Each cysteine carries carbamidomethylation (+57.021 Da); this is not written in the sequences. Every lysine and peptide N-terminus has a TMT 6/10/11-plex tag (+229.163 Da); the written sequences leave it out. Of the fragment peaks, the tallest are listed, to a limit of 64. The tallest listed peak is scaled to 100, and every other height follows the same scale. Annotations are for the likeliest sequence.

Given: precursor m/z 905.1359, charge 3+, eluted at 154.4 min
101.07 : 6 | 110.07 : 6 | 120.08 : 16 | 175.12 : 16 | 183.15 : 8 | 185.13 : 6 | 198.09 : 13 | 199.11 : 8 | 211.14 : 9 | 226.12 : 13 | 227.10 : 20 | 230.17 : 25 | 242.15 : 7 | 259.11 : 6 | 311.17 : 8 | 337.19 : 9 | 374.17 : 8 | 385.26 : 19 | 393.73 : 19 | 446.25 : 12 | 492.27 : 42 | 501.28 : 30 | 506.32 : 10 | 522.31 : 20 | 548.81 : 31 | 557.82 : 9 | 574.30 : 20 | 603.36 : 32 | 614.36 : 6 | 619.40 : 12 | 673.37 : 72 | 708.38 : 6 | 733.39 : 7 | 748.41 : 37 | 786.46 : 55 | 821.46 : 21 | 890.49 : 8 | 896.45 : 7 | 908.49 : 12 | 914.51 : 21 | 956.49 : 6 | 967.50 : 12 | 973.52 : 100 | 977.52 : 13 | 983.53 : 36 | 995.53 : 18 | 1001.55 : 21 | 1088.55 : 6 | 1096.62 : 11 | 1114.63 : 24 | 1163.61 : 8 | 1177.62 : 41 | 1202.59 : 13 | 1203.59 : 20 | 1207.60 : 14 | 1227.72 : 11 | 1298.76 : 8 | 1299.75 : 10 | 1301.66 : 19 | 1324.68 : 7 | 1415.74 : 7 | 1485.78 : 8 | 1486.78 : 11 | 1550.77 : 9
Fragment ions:
  1177.62 y10
  230.17 intact tag
  821.46 b5
  995.53 b7
  175.12 y1
  120.08 F immonium
  977.52 b7-18
  619.40 b3
  908.49 b6
  967.50 y8
  506.32 b2
  1163.61 b9
  890.49 b6-18
  896.45 y7
  1324.68 y11
  733.39 y6
Proposed peptides:
* YILSDSSPAPEFPLAYLTTENR 99%
Monoisotopic mass: 2712.3850 Da | Share of listed intensity explained: 21% | Bond coverage: 12 of 21 | Source protein: Carnitine O-palmitoyltransferase 2, mitochondrial (CPT2, A0ABI7ZFI8) | Protein positions: 313-334 | Precursor neutral mass: 2712.386 Da | Order taken from the database: Y1-I2, S4-D5, P8-A9, P10-E11, P13-L14, L17-N21

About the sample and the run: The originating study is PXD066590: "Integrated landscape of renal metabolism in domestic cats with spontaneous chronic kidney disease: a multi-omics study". This sample is of Felis catus origin. Recorded for this sample: material: kidney medulla. Protease for the digest: trypsin. The instrument in this experiment was Orbitrap Fusion Lumos.